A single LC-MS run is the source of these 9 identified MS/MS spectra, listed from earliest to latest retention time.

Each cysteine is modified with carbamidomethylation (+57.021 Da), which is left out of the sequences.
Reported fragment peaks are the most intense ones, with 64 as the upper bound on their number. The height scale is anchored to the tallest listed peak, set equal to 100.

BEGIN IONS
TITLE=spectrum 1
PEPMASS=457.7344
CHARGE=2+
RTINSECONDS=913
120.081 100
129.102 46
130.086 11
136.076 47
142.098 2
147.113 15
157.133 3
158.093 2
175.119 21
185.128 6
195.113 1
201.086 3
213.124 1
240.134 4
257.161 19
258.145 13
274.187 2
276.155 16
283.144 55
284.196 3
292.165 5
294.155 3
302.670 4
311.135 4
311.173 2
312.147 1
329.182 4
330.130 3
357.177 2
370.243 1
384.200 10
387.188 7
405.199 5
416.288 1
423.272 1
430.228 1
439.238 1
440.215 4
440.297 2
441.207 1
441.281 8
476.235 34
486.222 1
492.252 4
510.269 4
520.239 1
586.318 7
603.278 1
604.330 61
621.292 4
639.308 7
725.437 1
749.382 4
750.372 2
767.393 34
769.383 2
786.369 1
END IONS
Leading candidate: FYKAEEK (confidence 0.99)
Mods: none; Calculated monoisotopic mass: 913.4545 Da; Matched intensity: 83%; Order not shown by the fragments: none
Annotated peaks: 120.081: immonium F, 604.330: y5, 283.144: a2, 136.076: immonium Y, 129.102: y1-H2O, 476.235: y4, 767.393: y6, 276.155: y2, 147.113: y1, 258.145: y2-H2O, 130.086: y1-NH3, 384.200: y6++, 586.318: y5-H2O, 387.188: y3-H2O, 639.308: b5, 405.199: y3, 292.165: internal-YK, 329.182: internal-KAE, 311.135: b2, 302.670: y5++, 510.269: b4, 749.382: y6-H2O, 294.155: y5-NH3++, 201.086: internal-AE, 330.130: internal-AEE, 750.372: y6-NH3, 311.173: internal-KAE-H2O, 439.238: b3

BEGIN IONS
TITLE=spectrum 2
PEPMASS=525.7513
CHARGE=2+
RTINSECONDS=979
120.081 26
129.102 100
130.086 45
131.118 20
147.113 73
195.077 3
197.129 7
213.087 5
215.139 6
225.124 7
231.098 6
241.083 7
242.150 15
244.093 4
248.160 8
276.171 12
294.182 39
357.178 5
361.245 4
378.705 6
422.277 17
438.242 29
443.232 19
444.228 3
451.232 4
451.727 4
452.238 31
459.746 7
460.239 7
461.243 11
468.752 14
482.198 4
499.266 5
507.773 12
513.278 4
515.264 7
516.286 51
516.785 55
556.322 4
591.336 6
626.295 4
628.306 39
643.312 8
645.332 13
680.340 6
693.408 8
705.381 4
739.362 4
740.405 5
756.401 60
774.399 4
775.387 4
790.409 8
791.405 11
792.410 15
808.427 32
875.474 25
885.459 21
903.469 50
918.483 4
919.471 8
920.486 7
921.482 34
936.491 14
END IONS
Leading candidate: EESNTELTK (confidence 0.99)
Mods: none; Calculated monoisotopic mass: 1049.4877 Da; Matched intensity: 26%; Order not shown by the fragments: T5-E6
Annotated peaks: 129.102: y1-H2O, 147.113: y1, 130.086: y1-NH3, 792.410: y7, 248.160: y2, 241.083: b2-H2O, 591.336: y5, 231.098: a2, 361.245: y3, 705.381: y6, 775.387: y7-NH3, 774.399: y7-H2O

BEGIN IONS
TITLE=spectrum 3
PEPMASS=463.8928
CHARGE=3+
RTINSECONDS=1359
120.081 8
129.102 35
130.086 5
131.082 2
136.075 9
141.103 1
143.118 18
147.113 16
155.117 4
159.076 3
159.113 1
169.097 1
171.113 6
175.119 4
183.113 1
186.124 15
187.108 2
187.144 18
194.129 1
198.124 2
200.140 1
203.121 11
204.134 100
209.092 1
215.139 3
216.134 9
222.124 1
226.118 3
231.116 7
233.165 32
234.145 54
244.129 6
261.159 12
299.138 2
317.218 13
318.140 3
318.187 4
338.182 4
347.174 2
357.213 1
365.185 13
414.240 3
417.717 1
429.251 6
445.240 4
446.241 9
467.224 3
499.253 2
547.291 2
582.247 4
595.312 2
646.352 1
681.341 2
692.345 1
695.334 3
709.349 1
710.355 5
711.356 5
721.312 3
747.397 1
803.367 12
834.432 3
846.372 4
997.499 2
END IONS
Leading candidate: TGAYYSTVDKER (confidence 0.90)
Mods: none; Calculated monoisotopic mass: 1388.6572 Da; Matched intensity: 7%; Order not shown by the fragments: T1-G2, A3-Y4, D9-E11
Annotated peaks: 136.075: immonium Y, 175.119: y1, 834.432: y7, 159.076: b2, 695.334: prec++, 414.240: y3-H2O, 547.291: y4, 499.253: y8++, 997.499: y8, 131.082: a2, 747.397: y6, 417.717: y7++, 646.352: y5

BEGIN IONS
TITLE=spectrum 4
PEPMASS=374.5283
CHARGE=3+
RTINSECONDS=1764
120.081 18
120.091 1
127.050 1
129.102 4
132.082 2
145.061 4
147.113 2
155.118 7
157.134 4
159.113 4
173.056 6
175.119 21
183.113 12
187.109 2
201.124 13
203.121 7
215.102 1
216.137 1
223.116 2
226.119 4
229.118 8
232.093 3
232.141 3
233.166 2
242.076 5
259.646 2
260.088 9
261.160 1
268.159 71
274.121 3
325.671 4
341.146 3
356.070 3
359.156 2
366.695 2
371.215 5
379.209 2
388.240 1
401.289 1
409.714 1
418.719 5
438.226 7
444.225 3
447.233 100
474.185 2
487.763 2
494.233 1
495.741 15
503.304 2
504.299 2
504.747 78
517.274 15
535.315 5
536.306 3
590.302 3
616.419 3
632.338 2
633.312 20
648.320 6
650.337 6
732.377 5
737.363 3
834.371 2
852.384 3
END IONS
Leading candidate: LDGSVDFGRR (confidence 0.99)
Mods: none; Calculated monoisotopic mass: 1120.5625 Da; Matched intensity: 78%; Order not shown by the fragments: S4-V5, G8-R9
Annotated peaks: 447.233: y8++, 504.747: y9++, 268.159: y4++, 175.119: y1, 633.312: y5-NH3, 120.081: immonium F, 495.741: y9-H2O++, 201.124: a2, 260.088: internal-DGS, 229.118: b2, 438.226: y8-H2O++, 173.056: internal-DG, 650.337: y5, 418.719: y7++, 535.315: y4, 371.215: y3-NH3, 732.377: y6-NH3, 242.076: internal-DGS-H2O, 159.113: internal-SV-CO, 145.061: internal-GS, 325.671: y5++, 359.156: internal-DGSV, 187.109: internal-SV, 366.695: y6-NH3++, 259.646: y4-NH3++, 409.714: y7-H2O++, 215.102: internal-VD, 127.050: internal-GS-H2O, 388.240: y3

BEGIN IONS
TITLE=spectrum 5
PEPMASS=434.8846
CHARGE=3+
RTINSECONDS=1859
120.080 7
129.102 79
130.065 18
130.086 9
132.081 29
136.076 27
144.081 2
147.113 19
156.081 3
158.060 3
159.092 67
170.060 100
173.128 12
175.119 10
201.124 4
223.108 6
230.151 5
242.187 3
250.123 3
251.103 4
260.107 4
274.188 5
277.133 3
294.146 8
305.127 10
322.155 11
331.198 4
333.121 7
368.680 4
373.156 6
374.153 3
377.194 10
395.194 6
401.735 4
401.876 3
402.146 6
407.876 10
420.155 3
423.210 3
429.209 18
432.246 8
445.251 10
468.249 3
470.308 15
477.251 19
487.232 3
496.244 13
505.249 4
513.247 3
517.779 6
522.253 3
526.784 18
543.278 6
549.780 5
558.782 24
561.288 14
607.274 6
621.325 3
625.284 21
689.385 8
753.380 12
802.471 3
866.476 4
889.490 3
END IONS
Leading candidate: WYSLKETTM[Oxidation]K (confidence 0.99)
Mods: oxidation on M9; Calculated monoisotopic mass: 1301.6326 Da; Matched intensity: 57%; Order not shown by the fragments: S3-L4
Annotated peaks: 129.102: y1-H2O, 159.092: immonium W, 136.076: immonium Y, 558.782: y9++, 625.284: y5, 147.113: y1, 477.251: y8++, 429.209: prec-NH3+++, 526.784: y9-CH4SO++, 561.288: y5-CH4SO, 496.244: y4, 753.380: y6, 322.155: a2, 377.194: y6++, 445.251: y8-CH4SO++, 130.086: y1-NH3, 432.246: y4-CH4SO, 689.385: y6-CH4SO, 294.146: y2, 395.194: y3, 607.274: y5-H2O, 230.151: y2-CH4SO, 549.780: y9-H2O++, 505.249: b8++, 331.198: y3-CH4SO, 368.680: y6-NH3++, 468.249: y8-H2O++

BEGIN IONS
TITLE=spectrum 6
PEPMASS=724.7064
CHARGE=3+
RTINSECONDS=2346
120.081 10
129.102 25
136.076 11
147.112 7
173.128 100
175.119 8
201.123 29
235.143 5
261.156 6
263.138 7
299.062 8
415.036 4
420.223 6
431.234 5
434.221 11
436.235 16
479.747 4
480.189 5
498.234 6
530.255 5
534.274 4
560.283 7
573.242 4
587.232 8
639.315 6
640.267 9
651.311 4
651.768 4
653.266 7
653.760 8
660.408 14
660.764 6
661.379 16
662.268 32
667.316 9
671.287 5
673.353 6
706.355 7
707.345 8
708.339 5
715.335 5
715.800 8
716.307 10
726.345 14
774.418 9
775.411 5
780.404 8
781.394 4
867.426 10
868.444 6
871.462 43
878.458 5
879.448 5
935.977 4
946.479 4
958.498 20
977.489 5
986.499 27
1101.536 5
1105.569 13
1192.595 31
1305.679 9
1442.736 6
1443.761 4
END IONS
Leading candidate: TVTDNKAHISFSPTLEQQR (confidence 0.99)
Mods: none; Calculated monoisotopic mass: 2171.0971 Da; Matched intensity: 54%; Order not shown by the fragments: T1-V2, N5-A7
Annotated peaks: 173.128: a2, 871.462: y7, 1192.595: y10, 201.123: b2, 986.499: y17++, 958.498: y8, 436.235: y7++, 1105.569: y9, 434.221: b8++, 867.426: b8, 120.081: immonium F, 774.418: y6, 1305.679: y11, 175.119: y1, 560.283: y4, 673.353: y5, 1442.736: y12, 431.234: y3, 878.458: y15++, 977.489: y17-H2O++, 479.747: y8++, 534.274: b10++, 935.977: y16++

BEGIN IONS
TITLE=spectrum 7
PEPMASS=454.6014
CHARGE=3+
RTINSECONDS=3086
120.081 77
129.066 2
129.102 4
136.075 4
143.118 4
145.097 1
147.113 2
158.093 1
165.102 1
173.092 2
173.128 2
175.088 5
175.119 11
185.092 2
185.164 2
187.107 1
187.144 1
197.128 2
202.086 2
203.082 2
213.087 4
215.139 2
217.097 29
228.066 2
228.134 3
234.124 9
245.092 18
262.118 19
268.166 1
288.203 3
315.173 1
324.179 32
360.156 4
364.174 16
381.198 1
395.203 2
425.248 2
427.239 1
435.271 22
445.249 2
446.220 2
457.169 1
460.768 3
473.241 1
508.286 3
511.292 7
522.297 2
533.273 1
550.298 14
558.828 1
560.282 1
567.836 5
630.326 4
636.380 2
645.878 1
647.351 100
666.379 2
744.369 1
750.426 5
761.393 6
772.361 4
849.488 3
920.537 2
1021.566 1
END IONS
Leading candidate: AGVLTAVNKLYGR (confidence 0.90)
Mods: none; Calculated monoisotopic mass: 1360.7827 Da; Matched intensity: 12%; Order not shown by the fragments: Y11-G12
Annotated peaks: 175.119: y1, 511.292: y9++, 750.426: y6, 567.836: y10++, 136.075: immonium Y, 508.286: y4, 849.488: y7, 228.134: b3, 460.768: y8++, 395.203: y3, 920.537: y8, 129.066: b2, 636.380: y5, 425.248: y7++, 645.878: y12++, 558.828: y10-H2O++, 158.093: y1-NH3

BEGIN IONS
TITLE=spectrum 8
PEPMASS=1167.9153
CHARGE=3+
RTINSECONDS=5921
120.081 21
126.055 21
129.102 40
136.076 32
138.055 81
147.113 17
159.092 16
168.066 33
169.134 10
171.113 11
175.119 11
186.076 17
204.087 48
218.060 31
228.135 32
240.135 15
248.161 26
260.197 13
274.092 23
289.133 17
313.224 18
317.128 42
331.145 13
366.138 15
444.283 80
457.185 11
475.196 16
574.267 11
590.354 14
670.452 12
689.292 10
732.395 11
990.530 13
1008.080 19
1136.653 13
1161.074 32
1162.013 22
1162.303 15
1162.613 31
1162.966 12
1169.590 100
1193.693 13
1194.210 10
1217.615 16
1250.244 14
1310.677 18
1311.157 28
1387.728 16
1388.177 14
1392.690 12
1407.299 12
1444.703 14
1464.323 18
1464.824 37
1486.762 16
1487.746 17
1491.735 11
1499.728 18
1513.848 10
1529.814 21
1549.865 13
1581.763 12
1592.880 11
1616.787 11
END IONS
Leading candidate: IGGLYTNYWIGLSDIESEGEWKWVDKSDLK (confidence 0.90)
Mods: none; Calculated monoisotopic mass: 3500.7140 Da; Matched intensity: 18%; Order not shown by the fragments: I1-G2, L4-Y5, T6-W9, G11-K22, W23-D25, K26-D28
Annotated peaks: 129.102: y1-H2O, 1161.074: y20++, 228.135: b3, 136.076: immonium Y, 1499.728: y25++, 147.113: y1, 1217.615: y21++, 159.092: immonium W, 590.354: y5, 990.530: y8, 260.197: y2, 171.113: b2

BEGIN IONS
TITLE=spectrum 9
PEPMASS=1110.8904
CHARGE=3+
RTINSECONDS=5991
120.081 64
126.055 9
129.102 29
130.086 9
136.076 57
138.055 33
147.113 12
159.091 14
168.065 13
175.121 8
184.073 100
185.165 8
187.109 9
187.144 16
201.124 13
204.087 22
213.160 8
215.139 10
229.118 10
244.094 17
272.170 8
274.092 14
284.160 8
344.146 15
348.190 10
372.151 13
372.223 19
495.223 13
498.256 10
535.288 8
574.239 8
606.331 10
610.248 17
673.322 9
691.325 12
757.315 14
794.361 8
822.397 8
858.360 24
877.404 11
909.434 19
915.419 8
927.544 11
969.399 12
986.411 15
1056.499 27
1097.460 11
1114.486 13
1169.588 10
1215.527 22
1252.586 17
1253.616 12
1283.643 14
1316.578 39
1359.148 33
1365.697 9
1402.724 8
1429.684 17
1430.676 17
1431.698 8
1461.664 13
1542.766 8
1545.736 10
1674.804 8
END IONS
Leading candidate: DQQMADLILKTLTSVQDFNLFSSEAYGPAK (confidence 0.99)
Mods: none; Calculated monoisotopic mass: 3329.6490 Da; Matched intensity: 36%; Order not shown by the fragments: D1-Q2, M4-A5, D6-I8, L9-Q16, S23-E24, G27-A29
Annotated peaks: 120.081: immonium F, 136.076: immonium Y, 129.102: y1-H2O, 1056.499: y10, 372.223: y4, 909.434: y9, 1430.676: y13, 244.094: b2, 1283.643: y12, 201.124: y2-NH3, 372.151: b3, 147.113: y1, 1169.588: y11, 606.331: y6, 1545.736: y14, 348.190: internal-LFS, 130.086: y1-NH3, 915.419: b8, 822.397: y8, 574.239: b5, 535.288: y5

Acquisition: Organism(s): Dicentrarchus labrax. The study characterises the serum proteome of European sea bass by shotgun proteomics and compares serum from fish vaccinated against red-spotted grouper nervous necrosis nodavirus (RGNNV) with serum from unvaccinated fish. The digestion used trypsin. Run on Orbitrap Exploris 480.